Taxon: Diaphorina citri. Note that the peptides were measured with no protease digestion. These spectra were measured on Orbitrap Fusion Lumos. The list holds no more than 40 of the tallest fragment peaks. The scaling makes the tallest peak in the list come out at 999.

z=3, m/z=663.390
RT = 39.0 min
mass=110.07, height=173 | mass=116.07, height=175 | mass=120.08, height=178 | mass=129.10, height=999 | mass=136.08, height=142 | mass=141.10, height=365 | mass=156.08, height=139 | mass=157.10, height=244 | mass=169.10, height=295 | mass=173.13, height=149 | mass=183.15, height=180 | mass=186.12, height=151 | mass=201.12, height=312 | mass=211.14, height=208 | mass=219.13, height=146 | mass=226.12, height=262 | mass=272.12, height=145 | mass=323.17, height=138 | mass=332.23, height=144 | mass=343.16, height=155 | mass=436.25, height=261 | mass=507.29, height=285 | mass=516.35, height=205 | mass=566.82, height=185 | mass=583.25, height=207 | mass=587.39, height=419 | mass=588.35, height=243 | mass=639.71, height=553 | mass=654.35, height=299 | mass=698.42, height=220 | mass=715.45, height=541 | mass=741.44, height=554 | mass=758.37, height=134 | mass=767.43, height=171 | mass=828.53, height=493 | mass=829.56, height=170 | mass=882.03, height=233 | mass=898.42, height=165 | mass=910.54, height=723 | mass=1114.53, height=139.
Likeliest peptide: APGPALPKEDALLQAALGKK - 0.90
Modifications: none | Backbone bonds with an ion: 10 of 19 | Residues whose order the peaks leave open: A5-L6, P7-L12, A16-L17, G18-K20
Identified fragments: 129.10 [y1-H2O]; 141.10 [a2]; 169.10 [b2]; 183.15 [int LP-CO]; 186.12 [int GK]; 211.14 [int LP]; 226.12 [b3]; 323.17 [b4]; 332.23 [y3]; 436.25 [int PGPAL]; 507.29 [b6]; 516.35 [y5]; 587.39 [y6]; 588.35 [y17^3+]; 639.71 [y19^3+]; 654.35 [int PKEDAL]; 698.42 [y7-NH3]; 715.45 [y7]; 741.44 [y14^2+]; 828.53 [y8]; 882.03 [y17^2+]; 910.54 [y18^2+]